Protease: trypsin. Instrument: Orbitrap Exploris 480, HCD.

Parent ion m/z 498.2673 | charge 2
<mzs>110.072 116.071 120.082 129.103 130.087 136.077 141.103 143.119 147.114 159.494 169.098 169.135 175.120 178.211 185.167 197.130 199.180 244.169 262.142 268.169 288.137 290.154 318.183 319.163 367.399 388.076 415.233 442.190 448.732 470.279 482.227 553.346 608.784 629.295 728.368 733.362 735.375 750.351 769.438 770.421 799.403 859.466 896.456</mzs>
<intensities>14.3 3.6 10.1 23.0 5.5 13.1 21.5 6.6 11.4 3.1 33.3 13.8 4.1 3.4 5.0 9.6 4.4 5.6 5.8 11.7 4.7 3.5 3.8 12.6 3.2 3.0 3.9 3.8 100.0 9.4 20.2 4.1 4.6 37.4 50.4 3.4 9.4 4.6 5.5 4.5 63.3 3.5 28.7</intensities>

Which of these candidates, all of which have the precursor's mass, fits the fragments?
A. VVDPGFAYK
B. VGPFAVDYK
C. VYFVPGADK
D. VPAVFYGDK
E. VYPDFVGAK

Best fit: D
b and y ions that find a matching peak: 3 for A, 3 for B, 4 for C, 11 for D and 3 for E.

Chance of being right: 99%
Fragment assignments: {"y8(2+)": 448.73, "y7": 799.40, "y6": 728.37, "y5": 629.30, "internal PA": 169.10, "y8": 896.46, "y1-H2O": 129.10, "internal PA-CO": 141.10, "y4": 482.23, "a2": 169.14, "imm. Y": 136.08, "y3": 319.16, "b3": 268.17, "y1": 147.11, "imm. F": 120.08, "b2": 197.13, "y2": 262.14, "y1-NH3": 130.09, "internal PAVF": 415.23, "internal AVF": 318.18}